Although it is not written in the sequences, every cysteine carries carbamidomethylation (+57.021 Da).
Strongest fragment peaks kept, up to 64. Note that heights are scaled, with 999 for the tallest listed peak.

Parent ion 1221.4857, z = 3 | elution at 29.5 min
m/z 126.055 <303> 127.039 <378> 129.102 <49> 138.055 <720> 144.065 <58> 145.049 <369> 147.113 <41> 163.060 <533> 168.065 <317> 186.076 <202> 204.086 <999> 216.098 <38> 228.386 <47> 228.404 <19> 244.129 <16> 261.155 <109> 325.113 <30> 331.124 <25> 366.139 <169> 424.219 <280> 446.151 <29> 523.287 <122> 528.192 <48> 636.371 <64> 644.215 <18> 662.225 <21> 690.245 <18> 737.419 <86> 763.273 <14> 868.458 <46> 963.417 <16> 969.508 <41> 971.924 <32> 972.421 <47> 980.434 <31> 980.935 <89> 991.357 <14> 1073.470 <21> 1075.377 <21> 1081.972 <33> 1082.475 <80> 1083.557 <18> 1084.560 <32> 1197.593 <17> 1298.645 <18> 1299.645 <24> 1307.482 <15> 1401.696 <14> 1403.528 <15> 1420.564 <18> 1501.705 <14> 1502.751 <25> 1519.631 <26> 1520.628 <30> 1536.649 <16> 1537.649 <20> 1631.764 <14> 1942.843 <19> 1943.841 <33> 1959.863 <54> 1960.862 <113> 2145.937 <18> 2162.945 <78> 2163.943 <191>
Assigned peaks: 129.10 y(1)-H2O, 138.06 oxonium HexNAc fragment, 144.07 oxonium HexNAc fragment, 147.11 y(1), 168.07 oxonium HexNAc-2H2O, 186.08 oxonium HexNAc-H2O, 204.09 oxonium HexNAc, 216.10 b(2), 244.13 y(2)-NH3, 261.16 y(2), 331.12 b(3), 366.14 oxonium HexHexNAc, 424.22 y(3), 446.15 b(4), 523.29 y(4), 528.19 oxonium Hex2HexNAc, 636.37 y(5), 644.22 b(6)-H2O, 662.23 b(6), 737.42 y(6), 763.27 b(7), 868.46 y(7), 969.51 y(8), 980.43 Y0++, 991.36 b(9), 1075.38 b(10)-NH3, 1081.97 Y1++, 1082.48 Y1++ M+1, 1083.56 y(9), 1197.59 y(10), 1298.65 y(11), 1299.65 y(11) M+1, 1420.56 b(13)-NH3, 1519.63 b(14)-NH3, 1520.63 b(14)-NH3 M+1, 1536.65 b(14), 1537.65 b(14) M+1, 1959.86 Y0, 1960.86 Y0 M+1, 2162.95 Y1, 2163.94 Y1 M+1
Plausible peptides:
1) TNDDSETN(+1702.58)NTMTLVYNK | 0.90
Modified residues: an N-glycan of composition HexNAc2Hex8 on N8
Formula: C143H232N24O84S
Theoretical neutral mass: 3661.4341 Da
Cleavages seen: 14 of 16
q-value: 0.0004
Neutral mass: 3661.435 Da
Order not fixed by the main ion series: T1-N2, S5-E6

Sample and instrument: The study covers Spodoptera frugiperda and Trichoplusia ni. Experimental condition: strain: Sf9; material: whole cell lysate; medium: IPL-41 medium without additives; time: 4 days; extract: tryptic glycopeptides, IP-HILIC enriched; fraction: IP-HILIC fraction 39. The peptides come from proteins digested with trypsin. The experiment used Orbitrap Exploris 480 as its mass spectrometer.